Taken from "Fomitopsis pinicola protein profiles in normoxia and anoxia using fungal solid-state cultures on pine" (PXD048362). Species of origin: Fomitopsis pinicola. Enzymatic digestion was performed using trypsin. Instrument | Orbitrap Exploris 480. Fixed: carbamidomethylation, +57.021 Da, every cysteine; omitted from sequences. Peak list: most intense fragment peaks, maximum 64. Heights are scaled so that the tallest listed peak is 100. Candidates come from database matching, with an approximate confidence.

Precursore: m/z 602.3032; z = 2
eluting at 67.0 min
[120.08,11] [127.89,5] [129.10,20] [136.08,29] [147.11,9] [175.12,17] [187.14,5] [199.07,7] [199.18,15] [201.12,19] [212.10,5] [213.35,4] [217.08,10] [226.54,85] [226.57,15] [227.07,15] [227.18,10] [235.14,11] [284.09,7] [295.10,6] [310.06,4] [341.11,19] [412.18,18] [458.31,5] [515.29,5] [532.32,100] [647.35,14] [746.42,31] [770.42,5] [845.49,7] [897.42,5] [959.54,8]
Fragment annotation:
  175.12 y1
  532.32 y4
  647.35 y5
  746.42 y6
  845.49 y7
  959.54 y9
  227.07 b2-H2O
  284.09 b3-H2O
  341.11 b4-H2O
  217.08 a2
  120.08 immonium F
Candidates:
* EDGGVVDPFLR	almost certain
PTMs: none | Formula: C53H82N14O18 | Monoisotopic mass: 1202.5932 Da | Intensity explained: 45% | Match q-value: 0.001 | Neutral mass: 1202.592 Da